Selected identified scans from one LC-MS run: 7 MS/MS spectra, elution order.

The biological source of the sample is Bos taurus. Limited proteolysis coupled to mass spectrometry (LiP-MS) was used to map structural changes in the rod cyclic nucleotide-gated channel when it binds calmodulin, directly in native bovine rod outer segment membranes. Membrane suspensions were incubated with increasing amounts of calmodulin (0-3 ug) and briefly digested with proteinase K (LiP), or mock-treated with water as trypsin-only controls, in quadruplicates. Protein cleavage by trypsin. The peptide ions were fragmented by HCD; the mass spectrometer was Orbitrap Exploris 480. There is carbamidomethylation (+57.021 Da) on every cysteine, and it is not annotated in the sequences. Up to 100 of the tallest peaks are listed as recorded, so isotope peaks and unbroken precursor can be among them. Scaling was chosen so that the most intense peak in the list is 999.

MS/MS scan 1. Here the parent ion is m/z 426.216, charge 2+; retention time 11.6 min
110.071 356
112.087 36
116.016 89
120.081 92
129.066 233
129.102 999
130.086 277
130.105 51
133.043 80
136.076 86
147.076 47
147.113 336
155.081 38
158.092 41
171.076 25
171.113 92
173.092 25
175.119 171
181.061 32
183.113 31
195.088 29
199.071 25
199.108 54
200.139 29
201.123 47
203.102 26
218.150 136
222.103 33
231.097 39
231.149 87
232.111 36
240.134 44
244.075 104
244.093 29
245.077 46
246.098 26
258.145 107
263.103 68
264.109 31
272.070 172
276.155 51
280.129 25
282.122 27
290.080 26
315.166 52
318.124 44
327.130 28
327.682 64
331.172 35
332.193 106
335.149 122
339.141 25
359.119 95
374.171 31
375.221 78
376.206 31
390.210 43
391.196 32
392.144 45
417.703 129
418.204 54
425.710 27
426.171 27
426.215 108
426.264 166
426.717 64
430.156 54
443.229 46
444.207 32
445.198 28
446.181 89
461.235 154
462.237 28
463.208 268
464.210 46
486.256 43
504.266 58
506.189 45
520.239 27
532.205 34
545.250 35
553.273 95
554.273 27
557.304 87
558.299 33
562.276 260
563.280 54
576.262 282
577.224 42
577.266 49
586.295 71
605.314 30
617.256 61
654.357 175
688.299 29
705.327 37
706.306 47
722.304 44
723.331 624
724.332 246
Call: KFDENAK
Chance of being right: 0.99
Peak assignments: 147.113 y1 +K, 218.150 y2 +A, 332.193 y3 +N, 461.235 y4 +E, 576.262 y5 +D, 723.331 y6 +F, 391.196 b3 +KFD, 520.239 b4 +E, 705.327 b6 +NA, 129.102 y1-H2O, 130.086 y1-NH3, 200.139 y2-H2O, 201.123 y2-NH3, 315.166 y3-NH3, 443.229 y4-H2O, 444.207 y4-NH3, 706.306 y6-NH3, 374.171 b3-NH3, 617.256 b5-NH3, 688.299 b6-NH3, 417.703 p-NH3++, 426.215 p++, 359.119 internal DEN, 392.144 internal FDE, 430.156 internal DENA, 506.189 internal FDEN, 120.081 immonium F, 130.105 y1-H2O M+1, 418.204 p-NH3++ M+1, 426.717 p++ M+1, 462.237 y4 M+1, 577.266 y5 M+1, 724.332 y6 M+1

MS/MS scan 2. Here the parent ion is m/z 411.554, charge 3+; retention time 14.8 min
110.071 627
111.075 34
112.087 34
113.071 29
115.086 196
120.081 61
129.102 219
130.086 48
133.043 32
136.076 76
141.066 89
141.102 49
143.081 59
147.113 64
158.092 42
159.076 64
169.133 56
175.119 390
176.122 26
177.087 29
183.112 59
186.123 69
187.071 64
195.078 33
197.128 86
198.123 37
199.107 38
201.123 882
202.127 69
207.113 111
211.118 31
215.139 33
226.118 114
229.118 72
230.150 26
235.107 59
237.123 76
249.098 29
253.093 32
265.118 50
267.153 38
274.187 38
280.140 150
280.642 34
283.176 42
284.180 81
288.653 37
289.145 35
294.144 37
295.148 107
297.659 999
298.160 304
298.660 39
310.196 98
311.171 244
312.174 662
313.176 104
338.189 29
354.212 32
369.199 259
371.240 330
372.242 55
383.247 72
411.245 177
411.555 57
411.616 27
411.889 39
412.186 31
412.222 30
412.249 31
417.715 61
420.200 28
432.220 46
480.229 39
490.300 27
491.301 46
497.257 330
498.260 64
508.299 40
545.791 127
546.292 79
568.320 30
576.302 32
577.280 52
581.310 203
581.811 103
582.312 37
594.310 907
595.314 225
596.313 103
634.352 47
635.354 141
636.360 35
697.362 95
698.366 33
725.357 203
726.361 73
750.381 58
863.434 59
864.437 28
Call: AAARPEEHPVR
Chance of being right: 0.99
Peak assignments: 175.119 y1 +R, 274.187 y2 +V, 371.240 y3 +P, 186.123 y3++, 508.299 y4 +H, 863.434 y7 +PEE, 432.220 y7++, 545.791 y9++ +AR, 581.310 y10++ +A, 143.081 b2 +AA, 725.357 b7, 158.092 y1-NH3, 354.212 y3-NH3, 115.086 a2, 697.362 a7, 411.555 p+++, 110.071 immonium H, 112.087 immonium R-NH3, 111.075 immonium H M+1, 176.122 y1 M+1, 372.242 y3 M+1, 411.889 p+++ M+1, 412.222 p+++ M+2, 546.292 y9++ M+1, 581.811 y10++ M+1, 582.312 y10++ M+2, 698.366 a7 M+1, 726.361 b7 M+1, 864.437 y7 M+1

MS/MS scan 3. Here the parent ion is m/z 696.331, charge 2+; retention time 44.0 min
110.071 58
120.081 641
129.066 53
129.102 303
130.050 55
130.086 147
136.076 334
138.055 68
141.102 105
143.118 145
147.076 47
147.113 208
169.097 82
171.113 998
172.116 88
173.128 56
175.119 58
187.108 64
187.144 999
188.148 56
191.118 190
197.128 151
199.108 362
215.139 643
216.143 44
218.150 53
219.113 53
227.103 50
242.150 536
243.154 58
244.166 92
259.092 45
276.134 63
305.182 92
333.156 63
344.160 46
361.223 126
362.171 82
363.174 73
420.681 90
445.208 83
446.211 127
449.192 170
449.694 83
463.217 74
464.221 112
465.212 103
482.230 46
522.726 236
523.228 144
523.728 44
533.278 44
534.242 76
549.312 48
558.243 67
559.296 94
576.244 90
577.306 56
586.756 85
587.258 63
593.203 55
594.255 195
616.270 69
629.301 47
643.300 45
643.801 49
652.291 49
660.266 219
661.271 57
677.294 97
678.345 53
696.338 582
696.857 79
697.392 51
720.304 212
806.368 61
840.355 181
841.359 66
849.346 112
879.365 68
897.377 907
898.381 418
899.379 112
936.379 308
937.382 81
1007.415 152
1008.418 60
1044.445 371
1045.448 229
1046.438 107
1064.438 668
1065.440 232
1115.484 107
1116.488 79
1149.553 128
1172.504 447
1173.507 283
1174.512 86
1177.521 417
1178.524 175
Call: TLLGASEGEEEEK
Chance of being right: 0.99
Peak assignments: 147.113 y1 +K, 534.242 y4 +EEE, 720.304 y6 +GE, 849.346 y7 +E, 936.379 y8 +S, 1007.415 y9 +A, 1064.438 y10 +G, 1177.521 y11 +L, 215.139 b2 +TL, 129.102 y1-H2O, 130.086 y1-NH3, 197.128 b2-H2O, 187.144 a2, 242.150 internal LGA, 188.148 a2 M+1, 216.143 b2 M+1, 243.154 internal LGA M+1, 937.382 y8 M+1, 1008.418 y9 M+1, 1065.440 y10 M+1, 1178.524 y11 M+1

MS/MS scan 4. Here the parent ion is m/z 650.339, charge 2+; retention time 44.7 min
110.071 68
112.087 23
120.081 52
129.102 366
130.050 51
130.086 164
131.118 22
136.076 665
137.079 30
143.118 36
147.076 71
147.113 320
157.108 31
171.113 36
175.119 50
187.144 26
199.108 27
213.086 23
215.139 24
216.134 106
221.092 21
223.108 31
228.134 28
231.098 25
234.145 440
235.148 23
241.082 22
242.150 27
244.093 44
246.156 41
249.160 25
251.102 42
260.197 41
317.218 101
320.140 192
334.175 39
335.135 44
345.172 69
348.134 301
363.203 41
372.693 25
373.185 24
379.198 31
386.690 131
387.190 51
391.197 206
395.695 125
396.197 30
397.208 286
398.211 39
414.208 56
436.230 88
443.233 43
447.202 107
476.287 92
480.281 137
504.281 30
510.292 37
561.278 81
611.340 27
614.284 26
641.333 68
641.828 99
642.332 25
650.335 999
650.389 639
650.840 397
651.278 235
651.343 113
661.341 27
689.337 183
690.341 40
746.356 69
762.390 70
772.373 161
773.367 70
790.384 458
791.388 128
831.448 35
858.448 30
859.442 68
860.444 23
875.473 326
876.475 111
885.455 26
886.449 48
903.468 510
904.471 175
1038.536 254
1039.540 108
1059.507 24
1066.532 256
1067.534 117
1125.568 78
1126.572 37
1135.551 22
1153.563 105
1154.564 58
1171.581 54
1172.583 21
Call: RQEFQTIYSK
Chance of being right: 0.99
Peak assignments: 147.113 y1 +K, 234.145 y2 +S, 397.208 y3 +Y, 510.292 y4 +I, 611.340 y5 +T, 414.208 b3 +RQE, 561.278 b4 +F, 689.337 b5 +Q, 345.172 b5++, 790.384 b6 +T, 395.695 b6++, 903.468 b7 +I, 1066.532 b8 +Y, 1153.563 b9 +S, 129.102 y1-H2O, 130.086 y1-NH3, 216.134 y2-H2O, 379.198 y3-H2O, 772.373 b6-H2O, 386.690 b6-H2O++, 885.455 b7-H2O, 886.449 b7-NH3, 443.233 b7-H2O++, 1135.551 b9-H2O, 661.341 a5, 762.390 a6, 875.473 a7, 1038.536 a8, 1125.568 a9, 641.333 p-H2O++, 641.828 p-NH3++, 650.335 p++, 187.144 internal TI-CO, 215.139 internal TI, 223.108 internal YS-CO, 251.102 internal YS, 112.087 immonium R-NH3, 120.081 immonium F, 136.076 immonium Y, 137.079 immonium Y M+1, 235.148 y2 M+1, 387.190 b6-H2O++ M+1, 396.197 b6++ M+1, 398.211 y3 M+1, 642.332 p-NH3++ M+1, 650.840 p++ M+1, 651.343 p++ M+2, 690.341 b5 M+1, 791.388 b6 M+1, 876.475 a7 M+1, 904.471 b7 M+1, 1039.540 a8 M+1, 1067.534 b8 M+1, 1126.572 a9 M+1, 1154.564 b9 M+1

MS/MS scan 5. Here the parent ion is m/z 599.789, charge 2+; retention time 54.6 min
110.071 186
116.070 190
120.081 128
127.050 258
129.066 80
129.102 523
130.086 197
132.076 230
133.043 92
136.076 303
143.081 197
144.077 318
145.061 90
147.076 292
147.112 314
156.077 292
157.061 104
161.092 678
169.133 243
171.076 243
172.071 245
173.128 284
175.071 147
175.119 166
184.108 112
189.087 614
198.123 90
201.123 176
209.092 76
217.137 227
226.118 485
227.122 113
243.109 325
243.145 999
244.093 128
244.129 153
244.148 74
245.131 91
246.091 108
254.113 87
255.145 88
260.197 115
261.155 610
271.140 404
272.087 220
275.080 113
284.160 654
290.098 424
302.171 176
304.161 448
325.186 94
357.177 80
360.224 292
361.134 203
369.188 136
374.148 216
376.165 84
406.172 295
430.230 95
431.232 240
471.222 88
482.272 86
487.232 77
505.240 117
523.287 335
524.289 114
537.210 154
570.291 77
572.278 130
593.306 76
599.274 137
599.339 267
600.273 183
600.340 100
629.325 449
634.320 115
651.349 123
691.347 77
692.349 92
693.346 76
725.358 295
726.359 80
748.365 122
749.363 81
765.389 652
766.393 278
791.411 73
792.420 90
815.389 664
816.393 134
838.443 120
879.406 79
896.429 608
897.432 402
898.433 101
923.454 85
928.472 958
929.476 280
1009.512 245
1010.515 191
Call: SSDAIDQINVH
Chance of being right: 0.90
Peak assignments: 156.077 y1 +H, 255.145 y2 +V, 369.188 y3 +N, 482.272 y4 +I, 725.358 y6 +DQ, 838.443 y7 +I, 175.071 b2 +SS, 290.098 b3 +D, 361.134 b4 +A, 593.306 y5-NH3, 157.061 b2-H2O, 272.087 b3-H2O, 147.076 a2, 110.071 immonium H, 726.359 y6 M+1

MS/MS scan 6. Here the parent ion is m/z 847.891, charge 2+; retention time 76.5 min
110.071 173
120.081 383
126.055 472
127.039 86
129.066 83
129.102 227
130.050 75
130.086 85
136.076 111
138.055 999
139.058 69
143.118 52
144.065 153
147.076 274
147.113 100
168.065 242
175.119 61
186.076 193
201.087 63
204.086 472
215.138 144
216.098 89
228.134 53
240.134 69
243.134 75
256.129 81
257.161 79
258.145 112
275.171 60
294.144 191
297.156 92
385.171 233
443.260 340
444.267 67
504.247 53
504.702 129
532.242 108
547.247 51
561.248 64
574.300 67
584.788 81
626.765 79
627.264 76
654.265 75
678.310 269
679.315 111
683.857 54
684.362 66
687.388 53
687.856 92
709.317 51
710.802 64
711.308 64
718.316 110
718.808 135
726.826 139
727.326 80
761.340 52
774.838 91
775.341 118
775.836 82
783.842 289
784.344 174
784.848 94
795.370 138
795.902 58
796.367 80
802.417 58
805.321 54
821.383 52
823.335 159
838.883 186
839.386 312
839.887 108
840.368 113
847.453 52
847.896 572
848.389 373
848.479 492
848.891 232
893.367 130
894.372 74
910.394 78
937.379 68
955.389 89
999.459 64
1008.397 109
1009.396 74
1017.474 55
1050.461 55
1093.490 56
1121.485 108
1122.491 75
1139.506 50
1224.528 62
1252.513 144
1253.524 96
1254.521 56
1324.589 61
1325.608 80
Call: LEQGQAIDDLMPAQK with a calcium ion in place of two protons (+37.947 Da); the site is not settled
Chance of being right: 0.90
Peak assignments: 147.113 y1 +K, 275.171 y2 +Q, 443.260 y4 +PA, 574.300 y5 +M, 687.388 y6 +L, 802.417 y7 +D, 955.389 y8 +D(+37.95), 1139.506 y10 +AI, 1324.589 y12 +GQ, 726.826 y13++ +Q, 243.134 b2 +LE, 893.367 b8, 1008.397 b9 +D, 1121.485 b10 +L, 1252.513 b11 +M, 129.102 y1-H2O, 130.086 y1-NH3, 257.161 y2-H2O, 258.145 y2-NH3, 937.379 y8-H2O, 1050.461 y9-H2O, 561.248 y10-H2O++, 718.316 y13-NH3++, 215.138 a2, 1093.490 a10, 1224.528 a11, 838.883 p-H2O++, 297.156 internal PAQ, 444.267 y4 M+1, 727.326 y13++ M+1, 839.386 p-H2O++ M+1, 839.887 p-H2O++ M+2, 894.372 b8 M+1, 1009.396 b9 M+1, 1122.491 b10 M+1, 1253.524 b11 M+1, 1254.521 b11 M+2

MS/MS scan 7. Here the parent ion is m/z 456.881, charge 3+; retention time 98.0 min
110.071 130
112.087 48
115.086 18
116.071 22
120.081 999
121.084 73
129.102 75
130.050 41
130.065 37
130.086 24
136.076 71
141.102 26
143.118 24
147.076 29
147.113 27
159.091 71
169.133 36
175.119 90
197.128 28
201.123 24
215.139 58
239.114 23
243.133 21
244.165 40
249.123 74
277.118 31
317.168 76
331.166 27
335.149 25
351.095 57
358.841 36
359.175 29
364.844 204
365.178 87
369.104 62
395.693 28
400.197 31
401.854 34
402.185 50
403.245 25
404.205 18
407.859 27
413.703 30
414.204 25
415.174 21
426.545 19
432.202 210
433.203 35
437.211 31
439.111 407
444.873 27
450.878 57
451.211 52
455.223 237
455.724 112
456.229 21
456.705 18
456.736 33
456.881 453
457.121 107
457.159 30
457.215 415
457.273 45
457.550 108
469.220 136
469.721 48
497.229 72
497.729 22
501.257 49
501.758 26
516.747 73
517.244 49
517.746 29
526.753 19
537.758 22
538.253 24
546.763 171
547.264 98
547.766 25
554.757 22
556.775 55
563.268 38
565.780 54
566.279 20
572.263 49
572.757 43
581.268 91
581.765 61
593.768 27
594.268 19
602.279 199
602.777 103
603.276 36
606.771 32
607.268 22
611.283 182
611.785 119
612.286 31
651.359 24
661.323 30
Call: FEVALLPEPCR with a calcium ion in place of two protons (+37.947 Da) (unlocalised)
Chance of being right: 0.90
Peak assignments: 175.119 y1 +R, 335.149 y2 +C, 432.202 y3 +P, 497.229 y8++, 546.763 y9++ +V, 364.844 y9+++, 611.283 y10++ +E, 407.859 y10+++, 277.118 b2 +FE, 415.174 y3-NH3, 537.758 y9-H2O++, 538.253 y9-NH3++, 602.279 y10-H2O++, 249.123 a2, 450.878 p-H2O+++, 456.881 p+++, 112.087 immonium R-NH3, 120.081 immonium F, 121.084 immonium F M+1, 365.178 y9+++ M+1, 433.203 y3 M+1, 451.211 p-H2O+++ M+1, 457.215 p+++ M+1, 457.550 p+++ M+2, 497.729 y8++ M+1, 547.264 y9++ M+1, 547.766 y9++ M+2, 602.777 y10-H2O++ M+1, 603.276 y10-H2O++ M+2, 611.785 y10++ M+1, 612.286 y10++ M+2